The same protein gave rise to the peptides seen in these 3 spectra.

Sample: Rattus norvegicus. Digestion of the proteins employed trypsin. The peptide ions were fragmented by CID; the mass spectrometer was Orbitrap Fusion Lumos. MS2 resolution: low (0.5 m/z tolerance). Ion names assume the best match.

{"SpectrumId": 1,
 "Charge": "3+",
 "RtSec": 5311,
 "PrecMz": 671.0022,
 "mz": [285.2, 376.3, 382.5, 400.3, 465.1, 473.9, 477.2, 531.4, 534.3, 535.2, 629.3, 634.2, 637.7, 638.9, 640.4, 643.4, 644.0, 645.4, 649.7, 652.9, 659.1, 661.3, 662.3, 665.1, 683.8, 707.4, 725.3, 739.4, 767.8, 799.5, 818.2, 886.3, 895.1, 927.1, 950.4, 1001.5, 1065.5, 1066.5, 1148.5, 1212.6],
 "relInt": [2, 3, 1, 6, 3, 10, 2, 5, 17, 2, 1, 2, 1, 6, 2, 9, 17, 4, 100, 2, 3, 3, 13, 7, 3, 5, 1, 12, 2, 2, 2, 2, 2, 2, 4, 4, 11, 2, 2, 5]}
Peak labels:
534.3  y_3
662.3  y_4
739.4  b_11 2+
1065.5  b_8
473.9  y_6 2+
665.1  precursor-H2O 3+
400.3  y_5 2+
1212.6  b_9
531.4  y_7 2+
645.4  y_4-NH3
950.4  b_7
376.3  y_1
799.5  y_5
477.2  y_2
767.8  b_12 2+
1066.5  b_8 isotope
535.2  y_3 isotope
Ranking: {"[TMT6plex]-M[Oxidation]GSQSVDDFHQGTK[TMT6plex]": "almost certain, 99%"}

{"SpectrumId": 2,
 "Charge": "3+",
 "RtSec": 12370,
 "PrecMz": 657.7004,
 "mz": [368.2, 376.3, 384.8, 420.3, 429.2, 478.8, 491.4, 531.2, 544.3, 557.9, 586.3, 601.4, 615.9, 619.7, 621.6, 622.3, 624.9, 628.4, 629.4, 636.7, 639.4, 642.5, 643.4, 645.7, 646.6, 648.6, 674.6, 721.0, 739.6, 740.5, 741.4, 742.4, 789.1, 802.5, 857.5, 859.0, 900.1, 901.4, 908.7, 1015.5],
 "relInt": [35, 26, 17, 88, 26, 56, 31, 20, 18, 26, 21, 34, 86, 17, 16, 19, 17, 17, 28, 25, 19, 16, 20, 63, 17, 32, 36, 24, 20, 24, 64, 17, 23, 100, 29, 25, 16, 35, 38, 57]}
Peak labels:
802.5  b_13 2+
615.9  b_10 2+
741.4  y_6
1015.5  y_8
478.8  b_8 2+
908.7  b_15 2+
901.4  y_7
368.2  y_3
857.5  b_7
557.9  y_9 2+
636.7  y_11 2+
859.0  b_14 2+
721.0  b_12 2+
531.2  y_4
628.4  b_4
742.4  y_6 isotope
Ranking: {"[TMT6plex]-AITIASAVNC[Carbamidomethyl]PLYIVH": "almost certain, 99%"}

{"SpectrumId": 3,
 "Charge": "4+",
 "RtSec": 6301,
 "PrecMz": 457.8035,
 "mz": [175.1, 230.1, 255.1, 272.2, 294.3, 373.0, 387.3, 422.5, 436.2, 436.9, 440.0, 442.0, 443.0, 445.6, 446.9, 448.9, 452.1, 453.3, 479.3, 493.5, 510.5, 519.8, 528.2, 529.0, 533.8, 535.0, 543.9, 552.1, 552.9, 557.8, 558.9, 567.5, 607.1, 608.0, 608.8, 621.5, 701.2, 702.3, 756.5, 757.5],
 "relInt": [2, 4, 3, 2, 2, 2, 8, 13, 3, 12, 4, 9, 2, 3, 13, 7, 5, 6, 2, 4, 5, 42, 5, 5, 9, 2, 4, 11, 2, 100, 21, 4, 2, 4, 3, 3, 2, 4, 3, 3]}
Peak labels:
519.8  b_8 3+
422.5  y_5 2+
436.9  b_4 2+
552.1  b_9 3+
543.9  b_6 2+
493.5  b_5 2+
621.5  y_9 2+
756.5  b_3-NH3
272.2  y_2
175.1  y_1
Ranking: {"[TMT6plex]-K[TMT6plex]GEVITLK[TMT6plex]PR": "almost certain, 99%"}

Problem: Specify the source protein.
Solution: Dihydropyrimidinase (Dpys, Q63150).

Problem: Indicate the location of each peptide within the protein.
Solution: MGSQSVDDFHQGTK (75-88), AITIASAVNCPLYIVH (233-248), KGEVITLKPR (494-503).

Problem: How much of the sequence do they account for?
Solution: Together they cover 40 out of 519 residues (8%).